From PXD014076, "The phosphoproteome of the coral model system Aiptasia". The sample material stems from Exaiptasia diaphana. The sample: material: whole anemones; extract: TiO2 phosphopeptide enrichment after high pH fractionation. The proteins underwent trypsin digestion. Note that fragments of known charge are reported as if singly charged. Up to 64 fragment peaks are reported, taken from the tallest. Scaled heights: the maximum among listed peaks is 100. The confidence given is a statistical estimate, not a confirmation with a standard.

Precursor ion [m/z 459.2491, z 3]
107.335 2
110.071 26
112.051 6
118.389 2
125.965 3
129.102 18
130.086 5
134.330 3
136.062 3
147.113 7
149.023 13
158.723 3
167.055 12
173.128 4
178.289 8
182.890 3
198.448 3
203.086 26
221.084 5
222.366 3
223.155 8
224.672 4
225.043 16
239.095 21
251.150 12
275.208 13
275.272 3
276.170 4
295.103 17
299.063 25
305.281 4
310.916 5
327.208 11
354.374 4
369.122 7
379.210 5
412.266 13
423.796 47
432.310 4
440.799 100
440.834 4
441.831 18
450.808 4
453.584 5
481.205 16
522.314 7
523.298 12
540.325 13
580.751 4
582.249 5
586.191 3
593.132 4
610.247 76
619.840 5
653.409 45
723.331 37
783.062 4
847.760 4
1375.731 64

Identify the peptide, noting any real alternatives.
HLDDEILQHKK (confident)

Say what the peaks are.
immonium H (110.071); y(1)-H2O (129.102); y(1)-NH3 (130.086); y(1) (147.113); a(2) (223.155); b(2) (251.150); y(2) (275.208); y(5)^2 (327.208); internal LQH (379.210); y(3) (412.266); b(4) (481.205); y(4)-H2O (522.314); y(4)-NH3 (523.298); y(4) (540.325); a(5) (582.249); b(5) (610.247); y(10)^2 (619.840); y(5) (653.409); b(6) (723.331); precursor (1375.731)

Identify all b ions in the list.
b2, b4, b5 and b6.

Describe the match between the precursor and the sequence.
Compared with the calculated m/z (459.2491), the error amounts to -0.1 ppm.